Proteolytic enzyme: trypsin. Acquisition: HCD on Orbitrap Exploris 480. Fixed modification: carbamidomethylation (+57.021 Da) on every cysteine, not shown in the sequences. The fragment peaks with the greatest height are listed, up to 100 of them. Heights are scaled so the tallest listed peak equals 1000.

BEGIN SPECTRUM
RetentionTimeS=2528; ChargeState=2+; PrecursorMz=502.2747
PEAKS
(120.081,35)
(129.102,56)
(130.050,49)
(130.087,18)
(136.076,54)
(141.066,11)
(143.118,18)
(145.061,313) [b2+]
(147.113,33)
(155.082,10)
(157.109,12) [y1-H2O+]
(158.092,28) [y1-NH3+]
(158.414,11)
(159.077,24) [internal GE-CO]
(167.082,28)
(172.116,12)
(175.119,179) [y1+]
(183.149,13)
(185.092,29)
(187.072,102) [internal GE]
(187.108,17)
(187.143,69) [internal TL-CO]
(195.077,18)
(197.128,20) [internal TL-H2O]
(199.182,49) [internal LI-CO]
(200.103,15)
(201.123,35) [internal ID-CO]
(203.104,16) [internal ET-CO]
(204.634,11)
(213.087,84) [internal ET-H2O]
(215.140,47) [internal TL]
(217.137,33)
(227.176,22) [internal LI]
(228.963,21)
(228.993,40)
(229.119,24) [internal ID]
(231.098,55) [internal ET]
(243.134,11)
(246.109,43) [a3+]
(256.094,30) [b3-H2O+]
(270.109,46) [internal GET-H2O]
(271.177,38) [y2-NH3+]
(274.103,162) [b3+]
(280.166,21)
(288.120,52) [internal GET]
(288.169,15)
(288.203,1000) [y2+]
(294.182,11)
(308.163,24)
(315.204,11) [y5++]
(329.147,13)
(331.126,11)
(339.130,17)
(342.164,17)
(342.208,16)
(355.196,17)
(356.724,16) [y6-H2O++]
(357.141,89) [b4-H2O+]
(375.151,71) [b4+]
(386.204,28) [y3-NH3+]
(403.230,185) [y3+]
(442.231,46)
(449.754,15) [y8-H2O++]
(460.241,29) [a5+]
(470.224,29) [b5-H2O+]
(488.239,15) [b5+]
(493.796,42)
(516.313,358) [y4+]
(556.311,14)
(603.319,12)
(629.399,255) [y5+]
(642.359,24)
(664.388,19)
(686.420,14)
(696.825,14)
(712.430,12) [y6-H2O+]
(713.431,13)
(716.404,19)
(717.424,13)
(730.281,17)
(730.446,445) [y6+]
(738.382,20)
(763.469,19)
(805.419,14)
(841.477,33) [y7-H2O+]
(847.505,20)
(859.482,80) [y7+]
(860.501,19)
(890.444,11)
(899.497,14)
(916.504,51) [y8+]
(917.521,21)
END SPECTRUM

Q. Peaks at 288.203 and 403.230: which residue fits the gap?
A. The two peaks differ by 115.027; this matches aspartate (D), residue mass 115.027.

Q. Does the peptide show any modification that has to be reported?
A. Negative.

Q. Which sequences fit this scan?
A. SGETLIDIR
Confidence: 0.99

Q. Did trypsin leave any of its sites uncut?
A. No missed sites.

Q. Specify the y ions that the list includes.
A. y1, y2, y3, y4, y5, y6, y7 and y8.